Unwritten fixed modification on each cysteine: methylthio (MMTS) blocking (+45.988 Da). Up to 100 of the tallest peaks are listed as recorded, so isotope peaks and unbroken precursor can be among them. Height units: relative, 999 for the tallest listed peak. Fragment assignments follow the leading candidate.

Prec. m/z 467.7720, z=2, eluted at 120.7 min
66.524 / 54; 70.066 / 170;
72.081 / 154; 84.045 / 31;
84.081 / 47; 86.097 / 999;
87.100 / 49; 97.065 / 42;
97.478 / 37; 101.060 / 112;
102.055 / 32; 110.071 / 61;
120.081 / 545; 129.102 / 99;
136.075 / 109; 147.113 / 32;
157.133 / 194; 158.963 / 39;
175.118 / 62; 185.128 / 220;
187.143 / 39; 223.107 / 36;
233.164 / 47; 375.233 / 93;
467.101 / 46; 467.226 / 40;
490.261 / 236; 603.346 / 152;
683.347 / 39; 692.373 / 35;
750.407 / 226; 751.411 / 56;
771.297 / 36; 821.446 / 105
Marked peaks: 175.118 is y(1) | 375.233 is y(3) | 490.261 is y(4) | 603.346 is y(5) | 750.407 is y(6) | 821.446 is y(7) | 185.128 is b(2) | 157.133 is a(2) | 86.097 is immonium L/I | 120.081 is immonium F | 87.100 is immonium L/I+i | 751.411 is y(6)+i
Ranked matches:
* LAFLDSIR, probability 0.99
Formula: C43H71N11O12
Calculated mass: 933.5284 Da
Matched intensity: 69%
Backbone bonds with an ion: 6 of 7
Observed mass: 933.529 Da

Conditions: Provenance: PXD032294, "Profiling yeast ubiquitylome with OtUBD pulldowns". Species: Saccharomyces cerevisiae. Proteins were subjected to digestion with trypsin. Instrument for these spectra: Q Exactive.